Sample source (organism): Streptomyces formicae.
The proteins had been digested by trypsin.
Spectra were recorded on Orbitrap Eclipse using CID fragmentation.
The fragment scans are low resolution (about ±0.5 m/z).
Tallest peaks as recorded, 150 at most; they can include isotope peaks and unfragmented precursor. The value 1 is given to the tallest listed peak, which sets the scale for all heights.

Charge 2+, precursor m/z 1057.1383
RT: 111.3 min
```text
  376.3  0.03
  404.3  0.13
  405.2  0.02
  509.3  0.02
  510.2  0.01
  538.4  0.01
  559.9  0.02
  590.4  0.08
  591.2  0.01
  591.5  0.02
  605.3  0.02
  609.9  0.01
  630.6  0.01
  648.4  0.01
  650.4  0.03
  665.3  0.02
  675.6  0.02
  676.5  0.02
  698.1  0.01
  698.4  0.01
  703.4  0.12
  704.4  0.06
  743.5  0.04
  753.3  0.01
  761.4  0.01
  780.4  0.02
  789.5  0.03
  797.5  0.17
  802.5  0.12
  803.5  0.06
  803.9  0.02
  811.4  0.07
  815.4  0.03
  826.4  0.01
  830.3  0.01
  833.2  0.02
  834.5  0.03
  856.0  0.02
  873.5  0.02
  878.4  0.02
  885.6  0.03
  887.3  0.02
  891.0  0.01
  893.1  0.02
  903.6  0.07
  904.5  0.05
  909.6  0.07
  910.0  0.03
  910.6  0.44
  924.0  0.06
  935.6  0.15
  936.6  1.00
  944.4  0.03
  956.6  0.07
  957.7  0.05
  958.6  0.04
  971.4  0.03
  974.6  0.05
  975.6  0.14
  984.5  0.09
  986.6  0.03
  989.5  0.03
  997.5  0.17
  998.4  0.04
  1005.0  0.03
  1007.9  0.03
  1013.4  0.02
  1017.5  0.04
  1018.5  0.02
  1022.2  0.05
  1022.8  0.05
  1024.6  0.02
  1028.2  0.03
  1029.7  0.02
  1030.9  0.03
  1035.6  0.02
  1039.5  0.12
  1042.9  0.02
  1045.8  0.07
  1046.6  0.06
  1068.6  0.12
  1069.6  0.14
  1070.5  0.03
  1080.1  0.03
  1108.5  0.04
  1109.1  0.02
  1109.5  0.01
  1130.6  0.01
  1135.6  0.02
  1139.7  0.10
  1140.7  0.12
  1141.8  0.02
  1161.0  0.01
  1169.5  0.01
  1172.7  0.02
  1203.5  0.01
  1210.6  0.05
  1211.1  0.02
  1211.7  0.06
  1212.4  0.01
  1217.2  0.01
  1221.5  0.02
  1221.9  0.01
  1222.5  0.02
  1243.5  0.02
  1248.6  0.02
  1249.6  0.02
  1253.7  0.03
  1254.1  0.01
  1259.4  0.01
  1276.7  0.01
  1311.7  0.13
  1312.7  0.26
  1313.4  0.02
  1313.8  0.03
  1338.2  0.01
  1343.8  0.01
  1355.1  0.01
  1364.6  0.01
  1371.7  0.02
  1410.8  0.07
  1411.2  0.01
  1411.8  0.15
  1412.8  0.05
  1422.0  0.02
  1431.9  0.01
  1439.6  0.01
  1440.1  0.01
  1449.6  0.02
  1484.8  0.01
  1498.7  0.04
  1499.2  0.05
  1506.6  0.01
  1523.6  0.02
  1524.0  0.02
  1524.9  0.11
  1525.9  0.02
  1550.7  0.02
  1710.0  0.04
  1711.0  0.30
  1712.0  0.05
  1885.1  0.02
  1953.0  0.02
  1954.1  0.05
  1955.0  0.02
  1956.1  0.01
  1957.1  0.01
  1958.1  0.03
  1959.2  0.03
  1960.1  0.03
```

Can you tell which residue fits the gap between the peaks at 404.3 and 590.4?
The step is 186.1; tryptophan (W) has residue mass 186.1 and matches it.

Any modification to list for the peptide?
Yes; a TMTpro tag on the N-terminus.

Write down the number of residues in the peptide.
The peptide is 17 residues long.

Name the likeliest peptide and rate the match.
[TMTpro]-VWLVTAAPVEIATVIAR 99%

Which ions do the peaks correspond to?
mz,ion
1311.7,y13
404.3,b1
703.4,b3
1068.6,y10
802.5,b4
1139.7,y11
590.4,b2
1410.8,y14
956.6,b6-H2O
903.6,b5
1045.8,b7
803.5,b4 13C
704.4,b3 13C
974.6,b6
957.7,b6-H2O 13C
1210.6,y12
904.5,b5 13C
1710.0,y16
743.5,y7
376.3,a1
885.6,b5-H2O
405.2,b1 13C
591.2,b2 13C

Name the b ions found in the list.
b1, b2, b3, b4, b5, b6 and b7.

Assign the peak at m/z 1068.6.
The signal at m/z 1068.6 is annotated y10: the last 10 residues (PVEIATVIAR), charge 1+.

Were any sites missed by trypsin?
Missed cleavages: none.